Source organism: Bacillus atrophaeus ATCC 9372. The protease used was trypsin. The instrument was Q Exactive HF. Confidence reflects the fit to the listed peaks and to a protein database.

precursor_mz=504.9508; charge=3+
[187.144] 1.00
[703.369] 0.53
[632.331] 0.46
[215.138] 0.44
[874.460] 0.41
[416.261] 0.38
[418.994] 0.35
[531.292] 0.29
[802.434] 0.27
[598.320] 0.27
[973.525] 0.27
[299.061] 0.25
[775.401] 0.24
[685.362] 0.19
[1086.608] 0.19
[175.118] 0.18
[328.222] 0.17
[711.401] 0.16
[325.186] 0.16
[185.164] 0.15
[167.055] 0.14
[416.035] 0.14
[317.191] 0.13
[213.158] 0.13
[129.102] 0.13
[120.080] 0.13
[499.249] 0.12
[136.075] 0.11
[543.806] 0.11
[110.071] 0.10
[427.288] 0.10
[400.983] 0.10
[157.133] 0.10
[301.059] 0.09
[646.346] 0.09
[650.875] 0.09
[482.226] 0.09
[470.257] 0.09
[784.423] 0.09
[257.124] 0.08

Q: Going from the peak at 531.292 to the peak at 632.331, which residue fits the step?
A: That is a gap of 101.039, so it matches threonine (T) (residue mass 101.048).

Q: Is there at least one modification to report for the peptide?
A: No, there is none to report.

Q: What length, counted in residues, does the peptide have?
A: 15 amino acid residues.

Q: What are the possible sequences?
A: QGAIEVLVATDVAAR
Confidence: confident

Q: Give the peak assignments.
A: 175.118 = y1; 317.191 = y3; 416.261 = y4; 531.292 = y5; 632.331 = y6; 703.369 = y7; 802.434 = y8; 257.124 = b3; 499.249 = b5; 598.320 = b6; 711.401 = b7; 685.362 = y7-H2O; 784.423 = y8-H2O; 482.226 = b5-NH3
Likely also present: TLTLIVVELDRDK [z=3] - 215.138 = b2; 646.346 = y5; 874.460 = y7; 973.525 = y8; 1086.608 = y9